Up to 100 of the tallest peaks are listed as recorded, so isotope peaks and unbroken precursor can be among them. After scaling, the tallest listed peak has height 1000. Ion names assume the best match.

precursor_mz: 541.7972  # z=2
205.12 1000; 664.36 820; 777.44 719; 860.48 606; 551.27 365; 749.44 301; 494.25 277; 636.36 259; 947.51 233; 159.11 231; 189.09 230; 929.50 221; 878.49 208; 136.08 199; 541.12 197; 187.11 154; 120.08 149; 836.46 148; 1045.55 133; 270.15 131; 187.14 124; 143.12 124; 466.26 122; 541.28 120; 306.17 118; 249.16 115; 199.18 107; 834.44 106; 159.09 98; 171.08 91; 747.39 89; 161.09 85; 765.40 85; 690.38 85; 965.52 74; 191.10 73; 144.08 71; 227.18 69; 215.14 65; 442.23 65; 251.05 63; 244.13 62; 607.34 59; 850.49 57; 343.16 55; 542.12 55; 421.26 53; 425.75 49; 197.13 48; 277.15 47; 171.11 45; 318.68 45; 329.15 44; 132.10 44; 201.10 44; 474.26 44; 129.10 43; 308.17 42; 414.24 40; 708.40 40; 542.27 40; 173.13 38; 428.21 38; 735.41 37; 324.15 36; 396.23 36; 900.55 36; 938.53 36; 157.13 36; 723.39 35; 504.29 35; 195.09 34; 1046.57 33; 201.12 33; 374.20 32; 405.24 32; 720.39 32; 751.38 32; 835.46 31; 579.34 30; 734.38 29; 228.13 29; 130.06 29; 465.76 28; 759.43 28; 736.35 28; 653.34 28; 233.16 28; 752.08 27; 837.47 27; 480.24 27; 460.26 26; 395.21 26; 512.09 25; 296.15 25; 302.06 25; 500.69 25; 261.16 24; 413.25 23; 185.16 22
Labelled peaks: 143.12 a2; 159.09 imm(W); 161.09 internal-TS-CO; 171.08 internal-TS-H2O; 171.11 b2; 187.11 y2-H2O; 187.14 internal-LT-CO; 189.09 internal-TS; 195.09 internal-HG; 197.13 internal-LT-H2O; 199.18 internal-IL-CO; 205.12 y2; 215.14 internal-LT; 227.18 internal-IL; 296.15 internal-WH-CO; 306.17 y3; 308.17 internal-HGI; 324.15 internal-WH; 421.26 internal-HGIL; 466.26 a4; 474.26 b9-H2O++; 494.25 b4; 551.27 b5; 636.36 a6; 664.36 b6; 708.40 y7-H2O; 749.44 a7; 759.43 b7-H2O; 777.44 b7; 850.49 a8; 860.48 b8-H2O; 878.49 b8; 947.51 b9-H2O; 965.52 b9
Putative peptide: GLWHGILTSV, 99%
Cleavages seen: 7 of 9
Protein match: Disco-interacting protein 2 homolog C (DIP2C, Q9Y2E4)

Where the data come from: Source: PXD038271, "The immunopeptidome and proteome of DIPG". Material from Homo sapiens was analysed. Experimental condition: strain: SU-DIPG35; material: cultured cells; health: diffuse intrinsic pontine glioma; medium: tumor stem medium; extract: HLA-A2 peptide pull-down (BB7.2); method: Q Exactive Plus, nanoLC-MS/MS DDA. The peptides were analyzed without enzymatic digestion.